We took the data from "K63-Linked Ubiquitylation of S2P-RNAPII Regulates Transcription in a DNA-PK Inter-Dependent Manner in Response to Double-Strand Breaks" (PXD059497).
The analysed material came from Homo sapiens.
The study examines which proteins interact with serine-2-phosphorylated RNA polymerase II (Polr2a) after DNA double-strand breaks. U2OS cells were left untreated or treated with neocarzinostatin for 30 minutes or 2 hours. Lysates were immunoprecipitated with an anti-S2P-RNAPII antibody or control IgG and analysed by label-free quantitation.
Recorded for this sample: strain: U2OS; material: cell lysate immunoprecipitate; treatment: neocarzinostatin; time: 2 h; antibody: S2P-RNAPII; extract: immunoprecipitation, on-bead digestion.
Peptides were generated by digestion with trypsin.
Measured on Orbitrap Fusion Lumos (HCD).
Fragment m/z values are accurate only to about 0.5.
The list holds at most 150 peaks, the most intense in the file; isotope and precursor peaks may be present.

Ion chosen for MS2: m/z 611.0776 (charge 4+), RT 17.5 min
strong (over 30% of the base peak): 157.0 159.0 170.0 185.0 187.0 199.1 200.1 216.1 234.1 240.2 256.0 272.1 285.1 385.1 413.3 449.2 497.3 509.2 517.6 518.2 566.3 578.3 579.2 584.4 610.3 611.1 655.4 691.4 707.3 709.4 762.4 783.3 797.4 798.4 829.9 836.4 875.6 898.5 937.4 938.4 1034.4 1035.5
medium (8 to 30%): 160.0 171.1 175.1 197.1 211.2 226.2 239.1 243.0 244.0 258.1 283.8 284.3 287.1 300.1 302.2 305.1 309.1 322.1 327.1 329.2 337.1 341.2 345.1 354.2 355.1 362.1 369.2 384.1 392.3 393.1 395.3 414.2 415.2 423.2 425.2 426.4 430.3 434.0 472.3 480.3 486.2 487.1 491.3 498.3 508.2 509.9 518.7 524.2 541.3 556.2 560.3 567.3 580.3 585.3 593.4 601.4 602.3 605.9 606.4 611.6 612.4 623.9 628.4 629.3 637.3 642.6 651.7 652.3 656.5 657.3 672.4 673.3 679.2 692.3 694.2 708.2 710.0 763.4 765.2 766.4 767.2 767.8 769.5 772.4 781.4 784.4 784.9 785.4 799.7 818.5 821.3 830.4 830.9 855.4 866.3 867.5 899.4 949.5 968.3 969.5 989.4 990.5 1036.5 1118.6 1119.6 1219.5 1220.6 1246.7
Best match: KTGPLSAQPSVEKENLAIESQSK
Chance of being right: 99%
Modified residues: none | Chemical formula: C104H177N29O38 | Calculated monoisotopic mass: 2440.2809 Da | Error: +0.1 ppm | Intensity explained: 23% | Cleavages seen: 14 of 22 | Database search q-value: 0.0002 | Taxon: Homo sapiens | Neutral mass: 2440.281 Da | Order not fixed by the main ion series: K1-L5, S10-E12, E14-N15, S22-K23
Annotation:
584.4: b6
566.3: b6-H2O
691.4: y6
578.3: y5
449.2: y4
762.4: y7
234.1: y2
655.4: b7
497.3: b5
829.9: y15²⁺
783.3: b8
875.6: y8
1118.6: y10
345.1: y3-NH3
763.4: y7 M+1
692.3: y6 M+1
392.3: b8²⁺
781.4: y14²⁺
585.3: b6 M+1
480.3: b5-NH3
1119.6: y10 M+1
567.3: b6-H2O M+1
1246.7: y11
656.5: b7 M+1
362.1: y3
623.9: y11²⁺
949.5: b10-H2O